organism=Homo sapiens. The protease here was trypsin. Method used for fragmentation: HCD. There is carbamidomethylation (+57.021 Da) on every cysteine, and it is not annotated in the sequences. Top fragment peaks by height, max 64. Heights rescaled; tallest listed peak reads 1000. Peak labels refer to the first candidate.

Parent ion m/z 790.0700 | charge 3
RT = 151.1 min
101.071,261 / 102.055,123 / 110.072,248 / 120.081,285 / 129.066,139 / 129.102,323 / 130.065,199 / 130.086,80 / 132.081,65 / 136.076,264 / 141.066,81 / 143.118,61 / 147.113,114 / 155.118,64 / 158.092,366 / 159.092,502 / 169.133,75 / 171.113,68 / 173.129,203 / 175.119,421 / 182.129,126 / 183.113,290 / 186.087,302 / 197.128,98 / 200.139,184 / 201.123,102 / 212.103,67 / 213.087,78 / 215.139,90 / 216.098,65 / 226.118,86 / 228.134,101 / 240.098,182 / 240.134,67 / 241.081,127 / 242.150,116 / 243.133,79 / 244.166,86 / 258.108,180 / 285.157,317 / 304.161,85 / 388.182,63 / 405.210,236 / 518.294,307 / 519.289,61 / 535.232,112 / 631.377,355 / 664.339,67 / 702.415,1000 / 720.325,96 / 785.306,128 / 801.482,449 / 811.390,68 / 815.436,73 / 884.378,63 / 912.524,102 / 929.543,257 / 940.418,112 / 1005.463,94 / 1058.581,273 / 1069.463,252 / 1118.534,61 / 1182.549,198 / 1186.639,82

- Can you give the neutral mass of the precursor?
  The expression (m/z − 1.00728) × 3 evaluates to 2367.188 Da.

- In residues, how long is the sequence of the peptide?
  Its length is 20 residues.

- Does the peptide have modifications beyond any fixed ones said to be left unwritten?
  Yep: oxidation on M7.

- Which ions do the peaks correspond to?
  101.071 [immonium Q], 102.055 [immonium E], 110.072 [immonium H], 143.118 [AV-CO internal], 158.092 [a2+], 171.113 [AV internal], 175.119 [y1+], 186.087 [b2+], 197.128 [LT-H2O internal], 200.139 [QV-CO internal], 215.139 [LT internal], 228.134 [QV internal], 240.098 [QE-H2O internal], 242.150 [LQ internal], 243.133 [LE internal], 258.108 [QE internal], 285.157 [b3+], 304.161 [y2+], 388.182 [y3-NH3+], 405.210 [y3+], 518.294 [y4+], 535.232 [b9++], 631.377 [y5+], 664.339 [b6+], 702.415 [y6+], 720.325 [b12++], 801.482 [y7+], 912.524 [y8-NH3+], 929.543 [y8+], 940.418 [b8+], 1005.463 [b9-CH4SO+], 1058.581 [y9+], 1069.463 [b9+], 1182.549 [b10+], 1186.639 [y10+]

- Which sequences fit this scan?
  NAVLEHM(+15.99)EELQEQVALLTER - probable